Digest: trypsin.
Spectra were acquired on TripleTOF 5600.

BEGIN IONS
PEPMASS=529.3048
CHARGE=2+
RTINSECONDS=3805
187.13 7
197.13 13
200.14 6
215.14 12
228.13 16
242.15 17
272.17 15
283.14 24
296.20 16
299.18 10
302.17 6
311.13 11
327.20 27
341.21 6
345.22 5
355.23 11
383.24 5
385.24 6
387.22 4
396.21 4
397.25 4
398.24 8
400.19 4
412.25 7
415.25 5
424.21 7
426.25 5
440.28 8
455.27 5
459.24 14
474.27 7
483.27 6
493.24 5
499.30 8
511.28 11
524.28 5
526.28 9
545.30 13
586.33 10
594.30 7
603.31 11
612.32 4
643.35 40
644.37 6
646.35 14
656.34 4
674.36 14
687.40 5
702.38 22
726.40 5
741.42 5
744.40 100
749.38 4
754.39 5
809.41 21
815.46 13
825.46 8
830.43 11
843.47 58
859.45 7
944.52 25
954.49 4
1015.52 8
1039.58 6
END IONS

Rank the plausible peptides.
ITVTGSNIPR (very strong)

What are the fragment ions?
272.17	y(2)
499.30	y(4)
586.33	y(5)
643.35	y(6)
744.40	y(7)
843.47	y(8)
944.52	y(9)
215.14	b(2)
415.25	b(4)
726.40	y(7)-H2O
825.46	y(8)-H2O
197.13	b(2)-H2O
296.20	b(3)-H2O
397.25	b(4)-H2O
200.14	internal-NI-CO
228.13	internal-NI
302.17	internal-TVT

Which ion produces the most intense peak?
m/z 744.40 represents y(7), namely the last 7 residues (TGSNIPR), charge 1+.

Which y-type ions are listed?
y2, y4, y5, y6, y7, y8 and y9.

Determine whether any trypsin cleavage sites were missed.
There are none.

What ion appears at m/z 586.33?
m/z 586.33: y(5), the last 5 residues (SNIPR), charge 1+.